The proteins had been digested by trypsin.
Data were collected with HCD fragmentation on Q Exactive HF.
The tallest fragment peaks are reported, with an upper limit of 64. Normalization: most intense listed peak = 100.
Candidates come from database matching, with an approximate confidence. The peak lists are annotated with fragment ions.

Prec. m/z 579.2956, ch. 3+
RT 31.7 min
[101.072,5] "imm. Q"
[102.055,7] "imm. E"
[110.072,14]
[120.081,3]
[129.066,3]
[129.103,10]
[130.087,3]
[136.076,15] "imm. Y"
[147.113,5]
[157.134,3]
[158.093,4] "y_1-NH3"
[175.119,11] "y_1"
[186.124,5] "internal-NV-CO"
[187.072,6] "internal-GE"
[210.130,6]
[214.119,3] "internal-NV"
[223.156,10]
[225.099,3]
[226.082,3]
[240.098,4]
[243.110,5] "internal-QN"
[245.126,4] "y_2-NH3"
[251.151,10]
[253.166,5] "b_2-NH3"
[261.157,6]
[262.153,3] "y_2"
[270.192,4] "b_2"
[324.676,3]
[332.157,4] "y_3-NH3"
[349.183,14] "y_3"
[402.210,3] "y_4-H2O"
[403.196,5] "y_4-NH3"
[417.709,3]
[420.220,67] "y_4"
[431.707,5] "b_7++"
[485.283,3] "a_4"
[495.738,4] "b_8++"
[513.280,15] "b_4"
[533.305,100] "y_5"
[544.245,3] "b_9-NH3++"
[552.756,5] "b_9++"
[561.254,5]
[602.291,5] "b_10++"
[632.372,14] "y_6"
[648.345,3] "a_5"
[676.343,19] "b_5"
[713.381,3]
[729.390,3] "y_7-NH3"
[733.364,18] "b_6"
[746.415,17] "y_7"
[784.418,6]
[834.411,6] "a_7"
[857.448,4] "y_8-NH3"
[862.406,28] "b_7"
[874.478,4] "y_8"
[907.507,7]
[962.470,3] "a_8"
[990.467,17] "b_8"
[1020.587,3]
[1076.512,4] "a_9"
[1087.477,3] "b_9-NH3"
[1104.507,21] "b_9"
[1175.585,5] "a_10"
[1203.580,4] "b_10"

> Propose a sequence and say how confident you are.
LRNEYGEQNVIASSR (99%)

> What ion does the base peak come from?
Peak at m/z 533.305, assigned y_5: the last 5 residues (IASSR), charge 1+.